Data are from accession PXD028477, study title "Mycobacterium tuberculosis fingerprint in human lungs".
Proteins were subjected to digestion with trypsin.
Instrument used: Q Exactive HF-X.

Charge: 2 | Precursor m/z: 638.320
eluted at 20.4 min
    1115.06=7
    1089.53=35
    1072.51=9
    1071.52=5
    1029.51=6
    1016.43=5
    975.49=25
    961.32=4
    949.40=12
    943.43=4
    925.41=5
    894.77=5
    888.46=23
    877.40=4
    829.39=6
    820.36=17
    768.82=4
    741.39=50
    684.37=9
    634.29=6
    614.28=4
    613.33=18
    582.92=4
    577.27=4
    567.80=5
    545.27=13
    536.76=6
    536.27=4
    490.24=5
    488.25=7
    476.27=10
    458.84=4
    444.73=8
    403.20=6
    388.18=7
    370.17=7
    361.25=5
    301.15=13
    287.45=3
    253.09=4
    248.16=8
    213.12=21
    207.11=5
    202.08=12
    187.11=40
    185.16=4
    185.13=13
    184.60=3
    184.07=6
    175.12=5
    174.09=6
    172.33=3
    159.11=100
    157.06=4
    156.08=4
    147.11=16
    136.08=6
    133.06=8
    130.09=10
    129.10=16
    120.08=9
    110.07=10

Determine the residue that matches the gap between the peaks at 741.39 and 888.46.
The residue matching the gap of 147.07 is phenylalanine (F), residue mass 147.07.

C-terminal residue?
Lysine, i.e. K.

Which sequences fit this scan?
SVNSFGAHDTLK
Reliability: confident

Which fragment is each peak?
immonium H = 110.07, immonium F = 120.08, y1-H2O = 129.10, y1-NH3 = 130.09, y1 = 147.11, a2 = 159.11, int. NS-CO = 174.09, int. NS-H2O = 184.07, b2 = 187.11, int. NS = 202.08, int. HD = 253.09, b3 = 301.15, y3 = 361.25, b4-H2O = 370.17, b4 = 388.18, y8++ = 444.73, y4 = 476.27, y9++ = 488.25, y10-H2O++ = 536.27, y10-NH3++ = 536.76, y10++ = 545.27, y5 = 613.33, y6 = 684.37, y7 = 741.39, y8 = 888.46, y9 = 975.49, b10 = 1016.43, y10-H2O = 1071.52, y10-NH3 = 1072.51, y10 = 1089.53

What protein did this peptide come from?
Aconitate hydratase A (acn, O53166, Mycobacterium tuberculosis), residues 5 to 16.

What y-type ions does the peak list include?
y1, y3, y4, y5, y6, y7, y8, y9 and y10.

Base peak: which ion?
The annotation at m/z 159.11 is a2, which stands for the first 2 residues (SV), charge 1+, minus CO.